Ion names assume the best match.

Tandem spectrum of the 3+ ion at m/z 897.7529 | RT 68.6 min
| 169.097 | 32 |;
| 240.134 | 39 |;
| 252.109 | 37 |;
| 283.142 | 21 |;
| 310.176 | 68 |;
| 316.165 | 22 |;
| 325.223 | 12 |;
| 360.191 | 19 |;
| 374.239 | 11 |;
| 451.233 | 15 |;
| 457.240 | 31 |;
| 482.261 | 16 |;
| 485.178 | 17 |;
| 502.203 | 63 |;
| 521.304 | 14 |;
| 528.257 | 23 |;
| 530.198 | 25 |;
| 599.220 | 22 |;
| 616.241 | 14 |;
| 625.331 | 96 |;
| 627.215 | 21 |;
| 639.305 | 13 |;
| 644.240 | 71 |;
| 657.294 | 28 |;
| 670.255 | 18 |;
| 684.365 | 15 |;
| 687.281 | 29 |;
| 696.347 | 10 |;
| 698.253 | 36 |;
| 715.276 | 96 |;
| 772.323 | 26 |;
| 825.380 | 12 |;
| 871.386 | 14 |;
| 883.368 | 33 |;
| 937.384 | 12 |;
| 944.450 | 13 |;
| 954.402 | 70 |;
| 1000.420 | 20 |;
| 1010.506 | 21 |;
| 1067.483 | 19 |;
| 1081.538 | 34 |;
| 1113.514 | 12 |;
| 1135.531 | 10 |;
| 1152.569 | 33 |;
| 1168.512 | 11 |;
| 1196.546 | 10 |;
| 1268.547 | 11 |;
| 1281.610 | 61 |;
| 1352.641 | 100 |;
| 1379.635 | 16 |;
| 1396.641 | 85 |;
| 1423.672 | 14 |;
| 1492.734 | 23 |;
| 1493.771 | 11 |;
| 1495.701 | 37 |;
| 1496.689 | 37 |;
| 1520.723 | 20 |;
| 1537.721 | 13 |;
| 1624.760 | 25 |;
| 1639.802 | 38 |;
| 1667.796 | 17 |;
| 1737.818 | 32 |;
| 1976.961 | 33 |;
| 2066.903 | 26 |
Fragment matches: 310.176 y2 +YK | 457.240 y3 +F | 625.331 y5 +PA | 1010.506 y8 +NRD | 1081.538 y9 +A | 1152.569 y10 +A | 1281.610 y11 +E | 1396.641 y12 +D | 1495.701 y13 +V | 1624.760 y14 +E | 1737.818 y15 +I | 1976.961 y18 +PAA | 530.198 b4 | 644.240 b5 +N | 715.276 b6 +A | 883.368 b8 +PA | 954.402 b9 +A | 1067.483 b10 +I | 1196.546 b11 +E | 2066.903 b19 | 1135.531 y10-NH3 | 1379.635 y12-NH3 | 627.215 b5-NH3 | 698.253 b6-NH3 | 937.384 b9-NH3 | 639.305 b12-H2O(2+) | 502.203 a4 | 616.241 a5 | 687.281 a6 | 169.097 AP internal | 240.134 APA internal | 252.109 NH internal | 316.165 PAF internal | 482.261 PAAIE internal
Proposed sequence: YDNHNAPAAIEVDEAANRDPAFYK
Confidence: 99%
Runners-up: none
Chemical formula: C118H171N33O40 | Monoisotopic mass: 2690.2361 Da | Precursor error: +0.3 ppm | Protein: Hemocyanin/hexamerin middle domain-containing protein (g.21749, A0A1B6FNL6) | Precursor neutral mass: 2690.237 Da | Residues the ladder does not order: Y1-H4, P7-A8, N17-D19, P20-A21, Y23-K24

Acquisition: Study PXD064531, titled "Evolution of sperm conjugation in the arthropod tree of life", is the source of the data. Conditions of this sample: organism: Cuerna striata; material: spermatostyles (pooled from several males); extract: SDS-PAGE gel slice, in-gel tryptic digest; fraction: gel slice 2. Proteolysis: trypsin. Spectrometer: Orbitrap Fusion Lumos.